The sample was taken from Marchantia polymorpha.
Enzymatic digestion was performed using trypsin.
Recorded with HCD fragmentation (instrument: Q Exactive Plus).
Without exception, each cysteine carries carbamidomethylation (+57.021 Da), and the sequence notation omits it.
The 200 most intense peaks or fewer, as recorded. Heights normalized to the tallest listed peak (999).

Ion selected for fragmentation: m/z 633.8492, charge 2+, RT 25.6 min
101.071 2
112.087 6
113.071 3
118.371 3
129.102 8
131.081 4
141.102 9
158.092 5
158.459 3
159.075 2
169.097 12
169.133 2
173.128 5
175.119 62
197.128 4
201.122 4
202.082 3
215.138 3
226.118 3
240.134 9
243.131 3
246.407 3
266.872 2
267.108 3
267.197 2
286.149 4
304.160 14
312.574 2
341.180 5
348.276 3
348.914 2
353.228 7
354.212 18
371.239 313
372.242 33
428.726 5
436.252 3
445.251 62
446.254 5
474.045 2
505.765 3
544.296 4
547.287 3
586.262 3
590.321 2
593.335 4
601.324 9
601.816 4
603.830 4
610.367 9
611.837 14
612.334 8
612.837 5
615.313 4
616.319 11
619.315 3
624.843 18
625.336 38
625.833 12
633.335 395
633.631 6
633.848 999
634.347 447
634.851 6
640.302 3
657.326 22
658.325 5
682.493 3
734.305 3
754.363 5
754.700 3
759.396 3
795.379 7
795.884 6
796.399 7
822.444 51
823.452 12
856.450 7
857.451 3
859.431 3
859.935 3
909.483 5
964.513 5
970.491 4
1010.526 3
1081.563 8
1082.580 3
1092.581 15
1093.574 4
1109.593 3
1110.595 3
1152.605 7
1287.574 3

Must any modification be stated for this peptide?
No.

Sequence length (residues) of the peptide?
Its length is 12 residues.

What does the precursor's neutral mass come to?
With 1.00728 as the proton mass, (m/z − 1.00728) × 2 = 1265.684 Da.

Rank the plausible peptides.
PAATLRPDAAQR (high)

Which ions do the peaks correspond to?
175.119 = y1, 445.251 = y4, 657.326 = y6, 169.097 = b2, 240.134 = b3, 341.180 = b4, 610.367 = b6, 354.212 = b7++, 822.444 = b8, 964.513 = b10, 1092.581 = b11, 158.092 = y1-NH3, 286.149 = y2-NH3, 640.302 = y6-NH3, 796.399 = y7-NH3, 909.483 = y8-NH3, 1010.526 = y9-NH3, 505.765 = y9-NH3++, 1081.563 = y10-NH3, 1152.605 = y11-NH3, 436.252 = b5-H2O, 593.335 = b6-NH3, 141.102 = a2, 624.843 = parent-H2O++, 625.336 = parent-NH3++, 633.848 = parent++, 197.128 = int(TL-H2O), 215.138 = int(TL), 353.228 = int(TLR-H2O), 371.239 = int(TLR), 101.071 = imm(Q), 112.087 = imm(R-NH3), 372.242 = int(TLR) M+1, 446.254 = y4 M+1, 625.833 = parent-NH3++ M+1, 634.347 = parent++ M+1, 634.851 = parent++ M+2, 658.325 = y6 M+1, 823.452 = b8 M+1, 1093.574 = b11 M+1

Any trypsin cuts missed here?
Missed sites: 0.

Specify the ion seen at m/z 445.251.
Peak at m/z 445.251, assigned y4: the last 4 residues (AAQR), charge 1+.

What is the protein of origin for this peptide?
glutamate synthase (NADH) (Mp_1g25420, A0AAF6AU64), residues 1379 to 1390.